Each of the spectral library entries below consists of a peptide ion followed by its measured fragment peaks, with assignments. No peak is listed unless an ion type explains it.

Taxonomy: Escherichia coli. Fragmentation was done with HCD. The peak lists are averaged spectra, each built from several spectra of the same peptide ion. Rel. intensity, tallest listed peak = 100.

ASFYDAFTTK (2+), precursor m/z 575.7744
120.081 100 Imm-F
129.103 15 y1-H2O
130.086 4 y1-NH3
131.082 12 a2
136.076 38 Imm-Y
147.113 9 y1
159.077 11 b2
207.113 17 int SF-CO
235.108 4 int SF
248.161 9 y2
249.124 6 int FT
288.134 10 b3-H2O
334.141 3 int DAF
349.209 15 y3
350.135 5 int YDA
426.166 4 int FYD
496.277 8 y4
567.315 15 y5
682.341 31 y6
845.405 32 y7
992.473 9 y8
Conf.: near certain